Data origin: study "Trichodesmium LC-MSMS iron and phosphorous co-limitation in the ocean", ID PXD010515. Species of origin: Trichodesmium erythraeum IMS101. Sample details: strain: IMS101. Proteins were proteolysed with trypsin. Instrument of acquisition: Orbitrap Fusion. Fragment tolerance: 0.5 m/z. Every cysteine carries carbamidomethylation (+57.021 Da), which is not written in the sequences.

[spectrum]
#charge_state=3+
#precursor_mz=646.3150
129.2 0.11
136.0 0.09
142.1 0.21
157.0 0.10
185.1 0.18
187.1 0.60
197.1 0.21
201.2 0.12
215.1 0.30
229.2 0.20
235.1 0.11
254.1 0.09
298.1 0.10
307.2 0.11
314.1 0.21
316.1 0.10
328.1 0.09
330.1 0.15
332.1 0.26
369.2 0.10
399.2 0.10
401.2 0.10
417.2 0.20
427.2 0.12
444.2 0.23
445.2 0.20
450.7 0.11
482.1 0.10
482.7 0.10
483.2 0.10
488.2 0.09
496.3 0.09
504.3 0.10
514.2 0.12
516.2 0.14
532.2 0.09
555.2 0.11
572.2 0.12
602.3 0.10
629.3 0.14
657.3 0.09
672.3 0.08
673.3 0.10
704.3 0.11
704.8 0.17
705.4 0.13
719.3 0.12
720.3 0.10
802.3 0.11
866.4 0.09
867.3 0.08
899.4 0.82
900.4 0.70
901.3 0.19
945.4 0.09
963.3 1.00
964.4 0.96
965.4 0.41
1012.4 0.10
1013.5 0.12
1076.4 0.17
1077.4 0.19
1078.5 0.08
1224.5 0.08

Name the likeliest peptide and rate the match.
ITLDSPSFLPFM(ox)QHCK (99%)

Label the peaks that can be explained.
* 307.2 = y2
* 444.2 = y3
* 572.2 = y4
* 719.3 = y5
* 866.4 = y6
* 963.3 = y7
* 482.1 = y7++
* 1076.4 = y8
* 704.8 = y11++
* 215.1 = b2
* 328.1 = b3
* 427.2 = y3-NH3
* 555.2 = y4-NH3
* 945.4 = y7-H2O
* 197.1 = b2-H2O
* 187.1 = a2

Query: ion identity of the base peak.
Peak at m/z 963.3, assigned y7: the last 7 residues (PFMQHCK), charge 1+.

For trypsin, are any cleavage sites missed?
It has none.

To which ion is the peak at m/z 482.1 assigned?
For m/z 482.1, the assignment is y7++: the last 7 residues (PFMQHCK), charge 2+.

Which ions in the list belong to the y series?
y2, y3, y4, y5, y6, y7, y8 and y11.